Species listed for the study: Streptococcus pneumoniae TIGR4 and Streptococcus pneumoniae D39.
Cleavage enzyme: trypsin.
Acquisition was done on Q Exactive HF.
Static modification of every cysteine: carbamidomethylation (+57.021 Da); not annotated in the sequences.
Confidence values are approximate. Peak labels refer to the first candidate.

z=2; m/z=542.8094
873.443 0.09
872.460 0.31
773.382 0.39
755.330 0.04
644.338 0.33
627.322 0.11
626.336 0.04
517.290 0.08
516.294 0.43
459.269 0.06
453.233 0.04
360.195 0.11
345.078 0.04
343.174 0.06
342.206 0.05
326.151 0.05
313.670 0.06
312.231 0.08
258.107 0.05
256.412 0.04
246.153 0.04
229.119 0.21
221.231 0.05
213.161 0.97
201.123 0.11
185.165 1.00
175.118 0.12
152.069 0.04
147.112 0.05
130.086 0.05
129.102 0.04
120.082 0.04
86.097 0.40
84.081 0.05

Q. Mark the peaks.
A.
y1 +R: 175.118
y2 +A: 246.153
y3 +N: 360.195
y4 +V: 459.269
y5 +G: 516.294
y6 +Q: 644.338
y7 +E: 773.382
y8 +V: 872.460
b2 +VL: 213.161
b3 +V: 312.231
y3-NH3: 343.174
y6-NH3: 627.322
a2: 185.165
int(VE-CO): 201.123
int(VE): 229.119
int(EQ): 258.107
imm(L/I): 86.097

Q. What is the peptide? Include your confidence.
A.
1. VLVEQGVNAR, almost certain, 99%